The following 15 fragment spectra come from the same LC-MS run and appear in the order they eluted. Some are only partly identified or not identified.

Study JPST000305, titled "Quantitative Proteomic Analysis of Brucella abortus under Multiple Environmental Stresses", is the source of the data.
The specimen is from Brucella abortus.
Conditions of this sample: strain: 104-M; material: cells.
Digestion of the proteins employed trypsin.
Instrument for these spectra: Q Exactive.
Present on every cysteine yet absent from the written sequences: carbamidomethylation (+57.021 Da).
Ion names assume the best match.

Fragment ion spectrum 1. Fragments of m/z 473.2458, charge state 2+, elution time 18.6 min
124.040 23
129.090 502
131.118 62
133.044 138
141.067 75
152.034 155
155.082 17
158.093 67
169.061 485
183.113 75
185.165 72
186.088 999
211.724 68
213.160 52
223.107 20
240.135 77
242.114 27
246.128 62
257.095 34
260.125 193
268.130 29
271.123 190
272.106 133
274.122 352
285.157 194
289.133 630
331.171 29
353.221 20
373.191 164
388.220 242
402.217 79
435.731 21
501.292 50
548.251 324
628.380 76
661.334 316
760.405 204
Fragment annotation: no ion series assigned
Peptide matches: not identified

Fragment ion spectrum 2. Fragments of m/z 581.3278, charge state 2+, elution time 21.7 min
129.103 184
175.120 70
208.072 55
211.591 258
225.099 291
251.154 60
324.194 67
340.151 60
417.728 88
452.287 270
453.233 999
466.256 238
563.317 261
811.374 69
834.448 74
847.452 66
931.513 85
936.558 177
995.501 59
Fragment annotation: no ion series assigned
Peptide matches: unknown

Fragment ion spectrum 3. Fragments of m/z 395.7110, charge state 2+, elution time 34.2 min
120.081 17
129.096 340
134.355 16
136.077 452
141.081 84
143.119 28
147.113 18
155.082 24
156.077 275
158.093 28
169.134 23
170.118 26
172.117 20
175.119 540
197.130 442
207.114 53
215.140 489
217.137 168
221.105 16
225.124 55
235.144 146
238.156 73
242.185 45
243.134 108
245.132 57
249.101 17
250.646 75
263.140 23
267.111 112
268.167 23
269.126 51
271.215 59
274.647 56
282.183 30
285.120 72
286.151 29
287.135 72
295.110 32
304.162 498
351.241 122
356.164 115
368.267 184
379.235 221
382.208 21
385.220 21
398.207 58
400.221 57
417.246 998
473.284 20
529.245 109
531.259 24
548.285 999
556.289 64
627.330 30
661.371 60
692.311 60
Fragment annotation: no ion series assigned
Peptide matches: unidentified

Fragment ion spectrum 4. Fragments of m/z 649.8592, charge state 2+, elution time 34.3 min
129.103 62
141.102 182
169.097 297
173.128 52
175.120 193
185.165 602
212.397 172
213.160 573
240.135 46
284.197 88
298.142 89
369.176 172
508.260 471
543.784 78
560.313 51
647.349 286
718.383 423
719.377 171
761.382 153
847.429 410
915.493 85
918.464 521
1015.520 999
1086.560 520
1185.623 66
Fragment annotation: no ion series assigned
Peptide matches: unidentified

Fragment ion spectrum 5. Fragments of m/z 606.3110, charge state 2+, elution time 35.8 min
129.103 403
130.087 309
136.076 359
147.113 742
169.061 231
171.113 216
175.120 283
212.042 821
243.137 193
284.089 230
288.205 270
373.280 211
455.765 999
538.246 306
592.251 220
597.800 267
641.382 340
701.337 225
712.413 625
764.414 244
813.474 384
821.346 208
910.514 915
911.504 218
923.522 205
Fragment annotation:
147.113,y1 +K
373.280,y3 +LL
641.382,y5 +HM
712.413,y6 +A
813.474,y7 +T
910.514,y8 +P
455.765,y8²⁺
129.103,y1-H2O
130.087,y1-NH3
169.061,b2-H2O
284.089,b3-H2O
597.800,precursor-NH3²⁺
538.246,internal-PTAHM
Peptide matches: {"EGDPTAHMLLK": "confident"}

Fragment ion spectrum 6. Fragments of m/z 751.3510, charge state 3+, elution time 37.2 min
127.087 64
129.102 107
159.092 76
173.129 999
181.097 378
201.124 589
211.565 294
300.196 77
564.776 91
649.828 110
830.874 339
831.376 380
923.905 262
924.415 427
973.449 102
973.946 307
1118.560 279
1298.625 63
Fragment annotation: no ion series assigned
Peptide matches: no peptide assigned

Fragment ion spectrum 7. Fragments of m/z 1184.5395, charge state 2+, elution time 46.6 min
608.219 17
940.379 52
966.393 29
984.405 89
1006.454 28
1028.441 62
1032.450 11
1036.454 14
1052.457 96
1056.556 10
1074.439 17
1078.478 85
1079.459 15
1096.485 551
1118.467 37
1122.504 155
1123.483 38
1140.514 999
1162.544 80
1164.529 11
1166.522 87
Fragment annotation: no ion series assigned
Peptide matches: unidentified

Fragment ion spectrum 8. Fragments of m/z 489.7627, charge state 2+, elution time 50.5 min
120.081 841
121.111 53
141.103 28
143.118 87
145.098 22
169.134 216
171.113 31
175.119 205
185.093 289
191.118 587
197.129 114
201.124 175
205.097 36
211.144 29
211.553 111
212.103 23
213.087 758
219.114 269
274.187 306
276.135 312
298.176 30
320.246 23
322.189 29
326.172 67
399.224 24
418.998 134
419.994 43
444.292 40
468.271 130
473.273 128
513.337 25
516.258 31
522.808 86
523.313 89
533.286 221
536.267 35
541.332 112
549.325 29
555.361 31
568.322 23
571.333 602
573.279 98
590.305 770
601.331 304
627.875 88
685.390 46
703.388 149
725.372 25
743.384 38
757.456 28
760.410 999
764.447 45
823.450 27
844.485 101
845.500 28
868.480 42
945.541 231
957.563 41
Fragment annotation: no ion series assigned
Peptide matches: unidentified

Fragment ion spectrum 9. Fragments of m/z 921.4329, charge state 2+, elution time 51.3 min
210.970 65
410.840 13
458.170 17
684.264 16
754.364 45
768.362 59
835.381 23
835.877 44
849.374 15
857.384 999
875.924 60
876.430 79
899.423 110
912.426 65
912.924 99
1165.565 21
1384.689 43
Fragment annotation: no ion series assigned
Peptide matches: unidentified

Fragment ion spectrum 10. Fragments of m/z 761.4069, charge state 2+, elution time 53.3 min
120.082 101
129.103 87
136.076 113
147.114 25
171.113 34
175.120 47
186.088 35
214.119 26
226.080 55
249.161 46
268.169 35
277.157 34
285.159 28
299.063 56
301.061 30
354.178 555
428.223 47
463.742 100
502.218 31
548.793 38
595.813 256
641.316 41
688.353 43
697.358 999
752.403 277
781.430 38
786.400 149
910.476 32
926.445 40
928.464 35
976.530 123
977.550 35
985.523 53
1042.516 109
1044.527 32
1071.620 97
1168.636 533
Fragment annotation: no ion series assigned
Peptide matches: none found

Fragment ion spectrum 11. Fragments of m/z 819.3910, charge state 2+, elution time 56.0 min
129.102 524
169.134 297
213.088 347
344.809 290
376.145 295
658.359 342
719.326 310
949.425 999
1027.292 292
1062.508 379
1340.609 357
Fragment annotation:
658.359,y6
949.425,y8 +CM
1062.508,y9 +L
1340.609,y11 +DY
719.326,y12²⁺ +P
213.088,internal-PD
Peptide matches: {"ISPDYLCMDGTIPR": "probable"}

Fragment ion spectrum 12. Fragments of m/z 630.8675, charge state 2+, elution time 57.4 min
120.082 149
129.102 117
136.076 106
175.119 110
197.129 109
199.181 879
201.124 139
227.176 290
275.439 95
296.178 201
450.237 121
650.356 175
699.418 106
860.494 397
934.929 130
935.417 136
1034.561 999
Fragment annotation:
450.237,y4
650.356,y6 +SL
860.494,y8 +PL
1034.561,y10 +SS
227.176,b2 +IL
129.102,y1-H2O
201.124,y2-NH3
199.181,a2
Peptide matches: {"ILSSPLSLTMAK": "probable"}

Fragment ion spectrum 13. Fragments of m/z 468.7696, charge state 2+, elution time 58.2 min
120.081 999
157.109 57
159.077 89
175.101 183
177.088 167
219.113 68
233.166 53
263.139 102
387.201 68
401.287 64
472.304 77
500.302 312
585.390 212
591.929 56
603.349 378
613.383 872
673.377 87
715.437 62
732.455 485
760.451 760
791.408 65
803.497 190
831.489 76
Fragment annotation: no ion series assigned
Peptide matches: not identified

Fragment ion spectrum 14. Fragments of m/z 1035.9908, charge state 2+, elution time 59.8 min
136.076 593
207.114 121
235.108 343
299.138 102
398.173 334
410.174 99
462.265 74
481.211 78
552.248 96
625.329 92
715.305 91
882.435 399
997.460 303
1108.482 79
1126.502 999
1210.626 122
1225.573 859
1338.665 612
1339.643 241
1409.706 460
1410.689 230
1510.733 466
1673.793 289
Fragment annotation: no ion series assigned
Peptide matches: unidentified

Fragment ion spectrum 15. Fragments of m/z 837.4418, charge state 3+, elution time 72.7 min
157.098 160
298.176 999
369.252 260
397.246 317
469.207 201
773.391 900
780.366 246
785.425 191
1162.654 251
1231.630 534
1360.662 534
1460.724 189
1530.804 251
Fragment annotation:
1231.630,y11
1360.662,y12 +E
1530.804,y14 +AV
298.176,b3 +SPL
397.246,b4 +V
157.098,a2
369.252,a4
Peptide matches: {"SPLVIGAADGVAVEGLETHIASEFK": "possible"}